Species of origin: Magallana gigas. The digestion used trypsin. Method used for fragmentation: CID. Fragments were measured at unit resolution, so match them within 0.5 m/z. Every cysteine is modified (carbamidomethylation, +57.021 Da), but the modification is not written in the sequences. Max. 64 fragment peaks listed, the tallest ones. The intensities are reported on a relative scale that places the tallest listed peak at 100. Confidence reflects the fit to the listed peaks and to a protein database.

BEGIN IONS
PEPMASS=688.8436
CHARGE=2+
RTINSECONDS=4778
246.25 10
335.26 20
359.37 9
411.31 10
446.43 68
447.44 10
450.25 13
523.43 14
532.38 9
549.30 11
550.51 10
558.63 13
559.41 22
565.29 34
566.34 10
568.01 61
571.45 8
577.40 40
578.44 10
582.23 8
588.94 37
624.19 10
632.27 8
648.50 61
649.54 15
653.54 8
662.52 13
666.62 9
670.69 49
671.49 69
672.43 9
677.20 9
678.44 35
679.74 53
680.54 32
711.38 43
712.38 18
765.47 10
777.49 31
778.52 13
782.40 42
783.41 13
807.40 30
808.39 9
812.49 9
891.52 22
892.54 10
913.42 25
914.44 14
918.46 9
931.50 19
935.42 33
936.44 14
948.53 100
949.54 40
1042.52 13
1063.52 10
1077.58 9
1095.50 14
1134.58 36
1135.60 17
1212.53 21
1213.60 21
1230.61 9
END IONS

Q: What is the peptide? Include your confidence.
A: ELGEGNEAMSLVK
Confidence: 0.90

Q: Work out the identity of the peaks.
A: 246.25 [y2], 359.37 [y3], 577.40 [y5], 648.50 [y6], 777.49 [y7], 891.52 [y8], 948.53 [y9], 1077.58 [y10], 1134.58 [y11], 568.01 [y11^2+], 1230.61 [b12], 559.41 [y5-H2O], 411.31 [b4-H2O], 582.23 [b6-H2O], 711.38 [b7-H2O], 782.40 [b8-H2O], 913.42 [b9-H2O], 1212.53 [b12-H2O], 446.43 [y4 or y8^2+], 931.50 [b9 or y9-NH3], 679.74 [p-H2O^2+], 578.44 [y5 iso1], 649.54 [y6 iso1], 778.52 [y7 iso1], 892.54 [y8 iso1], 949.54 [y9 iso1], 1135.60 [y11 iso1]

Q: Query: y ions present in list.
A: y2, y3, y5, y6, y7, y8, y9, y10 and y11.